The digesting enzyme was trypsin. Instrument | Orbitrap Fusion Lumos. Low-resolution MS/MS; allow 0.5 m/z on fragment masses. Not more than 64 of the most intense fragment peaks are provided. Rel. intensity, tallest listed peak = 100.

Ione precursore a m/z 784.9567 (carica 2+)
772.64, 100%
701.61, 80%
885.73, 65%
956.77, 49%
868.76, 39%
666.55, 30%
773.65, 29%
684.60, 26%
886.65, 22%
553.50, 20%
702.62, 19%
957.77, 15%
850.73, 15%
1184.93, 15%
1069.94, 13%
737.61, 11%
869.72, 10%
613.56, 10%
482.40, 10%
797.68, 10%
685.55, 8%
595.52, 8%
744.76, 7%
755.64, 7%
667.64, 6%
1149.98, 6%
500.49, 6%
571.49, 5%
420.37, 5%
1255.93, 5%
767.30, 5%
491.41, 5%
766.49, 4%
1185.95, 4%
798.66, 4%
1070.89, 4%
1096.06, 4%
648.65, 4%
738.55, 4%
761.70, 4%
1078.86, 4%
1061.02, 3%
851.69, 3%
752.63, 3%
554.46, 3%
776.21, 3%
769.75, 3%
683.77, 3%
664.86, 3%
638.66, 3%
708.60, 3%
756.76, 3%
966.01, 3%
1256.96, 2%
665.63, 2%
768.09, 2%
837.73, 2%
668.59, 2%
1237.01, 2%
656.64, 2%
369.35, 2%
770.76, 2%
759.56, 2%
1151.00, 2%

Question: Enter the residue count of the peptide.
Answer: Residues: 15.

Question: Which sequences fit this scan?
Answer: LSLADLALAPIASWK
ID confidence: 99%

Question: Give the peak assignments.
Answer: 420.37 y3+, 482.40 b5-H2O+, 491.41 y4+, 500.49 b5+, 595.52 b6-H2O+, 613.56 b6+, 666.55 b7-H2O+, 667.64 b7-H2O+ 13C, 684.60 b7+, 685.55 b7+ 13C, 701.61 y6+, 702.62 y6+ 13C, 755.64 y7-NH3+, 756.76 y7-NH3+ 13C, 772.64 y7+, 773.65 y7+ 13C, 776.21 p-H2O++, 797.68 b8+, 798.66 b8+ 13C, 850.73 b9-H2O+, 851.69 b9-H2O+ 13C, 868.76 b9+, 869.72 b9+ 13C, 885.73 y8+, 886.65 y8+ 13C, 956.77 y9+, 957.77 y9+ 13C, 1069.94 y10+, 1070.89 y10+ 13C, 1078.86 b11+, 1149.98 b12+, 1151.00 b12+ 13C, 1184.93 y11+, 1185.95 y11+ 13C, 1237.01 b13+, 1255.93 y12+, 1256.96 y12+ 13C

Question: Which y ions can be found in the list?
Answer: y3, y4, y6, y7, y8, y9, y10, y11 and y12.

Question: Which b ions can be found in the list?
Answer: b5, b6, b7, b8, b9, b11, b12 and b13.

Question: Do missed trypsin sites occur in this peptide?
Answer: It has none.

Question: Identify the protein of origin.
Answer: glutathione transferase (SELMODRAFT_125797, D8SVE8), residues 153 to 167; the same sequence is also encoded elsewhere (other genes: 1).